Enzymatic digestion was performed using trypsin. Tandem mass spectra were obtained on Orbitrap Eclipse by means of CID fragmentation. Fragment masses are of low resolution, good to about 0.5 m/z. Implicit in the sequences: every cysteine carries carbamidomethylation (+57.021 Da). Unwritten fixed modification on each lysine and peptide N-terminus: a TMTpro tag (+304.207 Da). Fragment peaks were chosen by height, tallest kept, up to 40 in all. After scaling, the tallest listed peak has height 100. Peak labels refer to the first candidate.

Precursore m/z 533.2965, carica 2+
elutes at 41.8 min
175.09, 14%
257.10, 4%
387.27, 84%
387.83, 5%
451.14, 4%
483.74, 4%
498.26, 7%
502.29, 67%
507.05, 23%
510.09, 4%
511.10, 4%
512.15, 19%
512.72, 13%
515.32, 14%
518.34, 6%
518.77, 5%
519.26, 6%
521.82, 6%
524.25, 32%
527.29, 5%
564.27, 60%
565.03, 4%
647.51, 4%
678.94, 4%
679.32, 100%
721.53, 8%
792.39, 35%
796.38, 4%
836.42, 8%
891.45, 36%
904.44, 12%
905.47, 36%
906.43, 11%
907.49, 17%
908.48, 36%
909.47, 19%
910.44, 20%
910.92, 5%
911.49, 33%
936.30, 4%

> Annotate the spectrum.
y1+ = 175.09, y3+ = 387.27, y4+ = 502.29, b3+ = 564.27, b4+ = 679.32, b5+ = 792.39, b6+ = 891.45, y2-NH3+ = 257.10, p-H2O++ = 524.25

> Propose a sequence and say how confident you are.
GSDDLVR
Conf.: 98%

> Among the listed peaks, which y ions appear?
y1, y3 and y4.

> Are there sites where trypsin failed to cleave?
Missed sites: 0.